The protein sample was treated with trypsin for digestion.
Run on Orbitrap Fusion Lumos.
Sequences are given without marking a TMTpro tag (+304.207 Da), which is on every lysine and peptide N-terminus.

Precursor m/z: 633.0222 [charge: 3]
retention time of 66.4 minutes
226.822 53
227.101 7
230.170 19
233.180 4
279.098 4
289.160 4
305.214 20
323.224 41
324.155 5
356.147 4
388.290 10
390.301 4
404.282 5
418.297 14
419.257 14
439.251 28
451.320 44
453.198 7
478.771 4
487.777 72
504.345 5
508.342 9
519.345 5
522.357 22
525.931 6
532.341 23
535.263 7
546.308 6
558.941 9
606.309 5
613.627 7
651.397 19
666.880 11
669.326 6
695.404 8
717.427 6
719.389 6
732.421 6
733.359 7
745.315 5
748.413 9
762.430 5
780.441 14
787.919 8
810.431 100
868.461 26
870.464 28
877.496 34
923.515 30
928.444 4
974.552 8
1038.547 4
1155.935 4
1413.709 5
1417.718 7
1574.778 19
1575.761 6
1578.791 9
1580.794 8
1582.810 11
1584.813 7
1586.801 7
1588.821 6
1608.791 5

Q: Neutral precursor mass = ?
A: 1896.045 Da, from (m/z − 1.00728) × 3.

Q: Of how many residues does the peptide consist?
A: A total of 11 residues.

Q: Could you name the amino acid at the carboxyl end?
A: K (lysine).

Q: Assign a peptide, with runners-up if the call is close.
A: NLYDLPPEEAK (0.99)

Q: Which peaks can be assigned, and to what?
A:
- int. PE, 227.101
- int. YD, 279.098
- intact tag, 305.214
- int. PPE, 324.155
- int. PEE, 356.147
- b1, 419.257
- y5^2+, 439.251
- y1, 451.320
- int. PPEE, 453.198
- y6-H2O^2+, 478.771
- y6^2+, 487.777
- a2, 504.345
- y2, 522.357
- b2, 532.341
- y3, 651.397
- b3, 695.404
- y4-H2O, 762.430
- y4, 780.441
- b4, 810.431
- y5, 877.496
- b5, 923.515
- y6, 974.552

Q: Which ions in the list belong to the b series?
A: b1, b2, b3, b4 and b5.

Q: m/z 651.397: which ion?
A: Peak m/z 651.397 -> y3: the last 3 residues (EAK), charge 1+.